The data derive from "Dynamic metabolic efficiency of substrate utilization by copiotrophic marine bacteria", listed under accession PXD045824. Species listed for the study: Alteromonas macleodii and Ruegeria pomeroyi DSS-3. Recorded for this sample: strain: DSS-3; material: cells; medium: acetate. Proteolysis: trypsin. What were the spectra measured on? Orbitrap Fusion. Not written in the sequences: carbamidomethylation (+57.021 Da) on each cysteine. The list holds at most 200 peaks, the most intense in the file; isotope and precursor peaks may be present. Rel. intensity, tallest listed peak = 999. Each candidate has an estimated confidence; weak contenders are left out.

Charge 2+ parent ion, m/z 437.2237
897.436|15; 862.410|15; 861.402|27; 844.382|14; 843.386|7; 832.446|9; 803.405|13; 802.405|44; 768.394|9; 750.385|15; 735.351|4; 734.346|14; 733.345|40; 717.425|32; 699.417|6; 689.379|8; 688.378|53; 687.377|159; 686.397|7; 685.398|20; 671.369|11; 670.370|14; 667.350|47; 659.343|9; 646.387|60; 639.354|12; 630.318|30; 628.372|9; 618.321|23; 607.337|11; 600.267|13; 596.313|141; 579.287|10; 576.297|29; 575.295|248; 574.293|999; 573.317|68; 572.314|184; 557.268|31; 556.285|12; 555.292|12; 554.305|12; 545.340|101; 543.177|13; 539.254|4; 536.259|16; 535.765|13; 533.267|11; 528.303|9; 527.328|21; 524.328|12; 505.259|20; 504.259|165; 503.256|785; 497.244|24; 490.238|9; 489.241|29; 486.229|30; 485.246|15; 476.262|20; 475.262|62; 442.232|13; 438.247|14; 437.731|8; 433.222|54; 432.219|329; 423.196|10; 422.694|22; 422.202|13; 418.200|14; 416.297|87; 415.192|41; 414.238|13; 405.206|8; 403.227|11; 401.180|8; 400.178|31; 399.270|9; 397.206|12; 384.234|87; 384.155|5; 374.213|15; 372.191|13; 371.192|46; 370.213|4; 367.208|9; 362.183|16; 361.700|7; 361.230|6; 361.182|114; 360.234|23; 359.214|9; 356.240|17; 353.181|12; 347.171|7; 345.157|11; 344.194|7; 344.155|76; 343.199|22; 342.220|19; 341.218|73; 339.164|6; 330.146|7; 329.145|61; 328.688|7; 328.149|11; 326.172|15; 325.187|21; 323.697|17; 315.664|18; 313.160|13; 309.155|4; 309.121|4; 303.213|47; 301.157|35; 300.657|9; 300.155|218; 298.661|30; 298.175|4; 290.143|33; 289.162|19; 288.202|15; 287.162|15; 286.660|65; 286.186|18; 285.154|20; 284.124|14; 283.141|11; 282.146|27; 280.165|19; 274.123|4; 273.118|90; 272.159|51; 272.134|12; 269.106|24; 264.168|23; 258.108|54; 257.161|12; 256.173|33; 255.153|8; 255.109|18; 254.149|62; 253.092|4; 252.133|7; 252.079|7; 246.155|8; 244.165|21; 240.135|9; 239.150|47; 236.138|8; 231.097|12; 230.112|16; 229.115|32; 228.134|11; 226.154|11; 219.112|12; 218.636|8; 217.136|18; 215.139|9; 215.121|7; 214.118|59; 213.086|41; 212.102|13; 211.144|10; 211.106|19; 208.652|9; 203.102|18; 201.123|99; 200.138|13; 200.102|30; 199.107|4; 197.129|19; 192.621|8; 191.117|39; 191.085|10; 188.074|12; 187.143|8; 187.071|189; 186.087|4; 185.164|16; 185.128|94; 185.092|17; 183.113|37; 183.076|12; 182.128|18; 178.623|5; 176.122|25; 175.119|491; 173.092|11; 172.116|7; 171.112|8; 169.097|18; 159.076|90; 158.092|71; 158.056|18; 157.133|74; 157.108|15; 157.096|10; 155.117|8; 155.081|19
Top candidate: ADIAAAADR, 0.99
Modifications: none; Theoretical neutral mass: 872.4352 Da; Error: -2.7 ppm; Intensity explained: 62%; Backbone bonds with an ion: 8 of 8; Precursor neutral mass: 872.433 Da
Peaks accounted for: y1-H2O 157.108; int IA-CO 157.133; y1-NH3 158.092; a2 159.076; y1 175.119; y1 isotope 176.122; int IA 185.128; b2 187.071; b2 isotope 188.074; int AAA 214.118; int AAA isotope 215.121; y5^2 252.133; int AAD 258.108; y2-H2O 272.134; a3 272.159; y2-NH3 273.118; y2-NH3 isotope 274.123; b3-H2O 282.146; int AAAA 285.154; y2 290.143; b3 300.155; b3 isotope 301.157; int AAAD 329.145; int AAAD isotope 330.146; a4 343.199; y3-NH3 344.155; y7^2 344.194; y3-NH3 isotope 345.157; b4-H2O 353.181; y3 361.182; y3 isotope 362.183; b4 371.192; b4 isotope 372.191; y4-NH3 415.192; y4 432.219; y4 isotope 433.222; b5 442.232; y5-H2O 485.246; y5-NH3 486.229; y5 503.256; y5 isotope 504.259; y5 2nd isotope 505.259; y6-H2O 556.285; y6-NH3 557.268; y6 574.293; y6 isotope 575.295; y6 2nd isotope 576.297; y7 687.377; y7 isotope 688.378; y7 2nd isotope 689.379; y8 802.405; y8 isotope 803.405
Another precursor seems to contribute: ADLPTQAR (2+, m/z 436.24): y2 246.155; y3 374.213; b4 397.206; y4 475.262; y5 572.314; y6 685.398